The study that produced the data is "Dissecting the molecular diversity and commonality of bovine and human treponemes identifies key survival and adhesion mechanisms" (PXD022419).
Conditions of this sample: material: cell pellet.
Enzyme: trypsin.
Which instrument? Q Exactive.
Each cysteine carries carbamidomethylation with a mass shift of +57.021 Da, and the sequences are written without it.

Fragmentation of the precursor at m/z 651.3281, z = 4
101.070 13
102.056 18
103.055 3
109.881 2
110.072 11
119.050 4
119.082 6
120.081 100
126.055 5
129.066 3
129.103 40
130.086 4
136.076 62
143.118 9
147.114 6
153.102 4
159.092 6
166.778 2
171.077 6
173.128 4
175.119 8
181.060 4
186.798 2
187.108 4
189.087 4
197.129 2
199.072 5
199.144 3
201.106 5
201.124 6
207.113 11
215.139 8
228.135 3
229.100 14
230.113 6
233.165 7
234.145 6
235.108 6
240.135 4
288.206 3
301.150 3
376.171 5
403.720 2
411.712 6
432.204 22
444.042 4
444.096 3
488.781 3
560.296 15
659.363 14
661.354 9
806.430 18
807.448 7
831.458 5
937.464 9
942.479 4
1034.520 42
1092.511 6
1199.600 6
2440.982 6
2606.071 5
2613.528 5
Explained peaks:
  175.119 y(1) +R
  432.204 y(3) +PC
  560.296 y(4) +K
  659.363 y(5) +V
  806.430 y(6) +F
  403.720 y(6)^2+
  937.464 y(7) +M
  1034.520 b(9)
  199.072 b(2)-H2O
  102.056 a(1)
  189.087 a(2)
  197.129 internal IT-H2O
  201.106 internal PM-CO
  207.113 internal SF-CO
  215.139 internal IT
  229.100 internal PM
  230.113 internal TQ
  235.108 internal SF
  301.150 internal TQA
  376.171 internal PMF
  101.070 Q immonium
  120.081 F immonium
  136.076 Y immonium
Plausible peptides:
  ESFITQAEKELEYPMFVKPCR: 0.90
Mods: only the fixed ones; Precursor error: +8.7 ppm; Matched intensity: 63%; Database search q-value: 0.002; From protein: D-alanine--D-alanine ligase (ddl, A0AA87NQE6); Observed mass: 2601.283 Da